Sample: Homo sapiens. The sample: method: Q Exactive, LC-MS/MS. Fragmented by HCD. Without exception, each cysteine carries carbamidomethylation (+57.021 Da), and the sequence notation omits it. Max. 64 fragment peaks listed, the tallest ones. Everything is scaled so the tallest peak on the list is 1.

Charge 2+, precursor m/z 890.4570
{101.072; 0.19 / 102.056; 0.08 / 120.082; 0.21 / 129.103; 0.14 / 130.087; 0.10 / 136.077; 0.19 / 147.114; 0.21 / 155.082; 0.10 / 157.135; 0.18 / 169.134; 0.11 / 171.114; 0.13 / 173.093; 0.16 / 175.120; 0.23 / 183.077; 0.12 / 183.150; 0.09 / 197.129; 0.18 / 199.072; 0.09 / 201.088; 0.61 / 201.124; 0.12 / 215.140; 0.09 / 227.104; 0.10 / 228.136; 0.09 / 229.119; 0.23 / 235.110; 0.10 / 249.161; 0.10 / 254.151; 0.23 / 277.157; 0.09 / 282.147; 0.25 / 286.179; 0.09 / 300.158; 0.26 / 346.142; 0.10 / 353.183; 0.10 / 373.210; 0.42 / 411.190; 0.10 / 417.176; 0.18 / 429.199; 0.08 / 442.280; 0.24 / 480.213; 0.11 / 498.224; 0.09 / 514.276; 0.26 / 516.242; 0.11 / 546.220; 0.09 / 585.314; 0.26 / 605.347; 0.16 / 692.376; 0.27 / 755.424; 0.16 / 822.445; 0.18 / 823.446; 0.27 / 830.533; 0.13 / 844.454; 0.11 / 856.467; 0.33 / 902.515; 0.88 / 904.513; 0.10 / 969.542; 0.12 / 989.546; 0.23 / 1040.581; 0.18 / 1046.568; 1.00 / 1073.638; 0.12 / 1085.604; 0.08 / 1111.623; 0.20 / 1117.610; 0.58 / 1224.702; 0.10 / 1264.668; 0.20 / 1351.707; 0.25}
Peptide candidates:
  EAVESFAGSPLSYRPVA [0.99]
Modifications: none | Theoretical neutral mass: 1778.8839 Da | Error: +8.7 ppm | Source protein: Pyruvate kinase PKLR (PKLR, P30613) | Location: 136-152 | Species: Homo sapiens | Observed mass: 1778.899 Da | Order not shown by the fragments: E1-A2, P10-L11, P15-A17
Explained peaks:
a1	102.056
F immonium	120.082
Y immonium	136.077
internal PV-CO	169.134
y2-H2O	171.114
a2	173.093
b2-H2O	183.077
internal PV	197.129
b2	201.088
internal LS	201.124
internal VE	229.119
internal SF	235.110
b3-H2O	282.147
y3	286.179
b3	300.158
b4-H2O	411.190
b4	429.199
y4	442.280
b5-H2O	498.224
y5	605.347
y6	692.376
y8	902.515
y9	989.546
y10	1046.568
y11	1117.610
y12	1264.668
y13	1351.707
Probable co-eluting peptide: ELQGQIAAITGIAPGGQR (2+, m/z 890.50): y1 175.120, y5 514.276, y6 585.314, y8 755.424, y9 856.467, y12 1111.623